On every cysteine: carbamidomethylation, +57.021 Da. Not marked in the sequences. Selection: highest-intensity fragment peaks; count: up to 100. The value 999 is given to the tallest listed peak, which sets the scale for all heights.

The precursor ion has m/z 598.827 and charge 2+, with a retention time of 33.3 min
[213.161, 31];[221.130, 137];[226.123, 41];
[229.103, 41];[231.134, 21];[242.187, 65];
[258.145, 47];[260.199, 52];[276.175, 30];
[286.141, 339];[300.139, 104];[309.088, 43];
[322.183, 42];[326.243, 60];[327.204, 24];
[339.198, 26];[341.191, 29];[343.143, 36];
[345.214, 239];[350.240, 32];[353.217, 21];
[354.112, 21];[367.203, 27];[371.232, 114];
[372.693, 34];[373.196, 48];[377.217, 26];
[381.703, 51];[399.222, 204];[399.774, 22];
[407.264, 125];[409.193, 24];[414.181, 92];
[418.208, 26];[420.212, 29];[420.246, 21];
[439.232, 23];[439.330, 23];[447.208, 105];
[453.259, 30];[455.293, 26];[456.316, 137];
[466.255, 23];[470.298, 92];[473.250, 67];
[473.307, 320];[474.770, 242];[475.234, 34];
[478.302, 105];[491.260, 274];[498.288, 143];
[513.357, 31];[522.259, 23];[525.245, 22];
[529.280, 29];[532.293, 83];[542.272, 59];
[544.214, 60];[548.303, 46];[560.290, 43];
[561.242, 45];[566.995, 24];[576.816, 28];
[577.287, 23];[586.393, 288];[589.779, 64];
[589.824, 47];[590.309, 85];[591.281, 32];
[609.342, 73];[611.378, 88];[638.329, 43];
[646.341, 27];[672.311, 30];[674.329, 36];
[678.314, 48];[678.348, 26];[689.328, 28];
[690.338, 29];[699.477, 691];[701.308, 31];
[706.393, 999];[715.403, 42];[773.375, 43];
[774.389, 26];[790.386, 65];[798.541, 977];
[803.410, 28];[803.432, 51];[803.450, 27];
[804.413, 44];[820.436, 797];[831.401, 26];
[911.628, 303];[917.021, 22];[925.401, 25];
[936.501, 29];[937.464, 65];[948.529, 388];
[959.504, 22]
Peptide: TFKNPMAFLK
Confidence: very high
Chemical formula: C57H89N13O13S
Bond coverage: 8 of 9
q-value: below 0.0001
Measured neutral mass: 1195.639 Da
Order taken from the database: L9-K10
Ions assigned: {"a2": 221.130, "y2-H2O": 242.187, "y2": 260.199, "PMA internal": 300.139, "NPM internal": 343.143, "b3": 377.217, "y3": 407.264, "NPMA internal": 414.181, "PMAF internal": 447.208, "y8-NH3^2": 466.255, "b4-H2O": 473.250, "y8^2": 474.770, "y4": 478.302, "b4": 491.260, "y9^2": 548.303, "PMAFL internal": 560.290, "precursor-H2O^2": 589.824, "precursor-NH3^2": 590.309, "y5": 609.342, "y6": 706.393, "b7": 790.386, "y7-NH3": 803.410, "y7": 820.436, "b8": 937.464, "y8": 948.529}

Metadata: The sample originates from Flavobacterium sp. F52. Protease used: trypsin. The instrument was Orbitrap Fusion.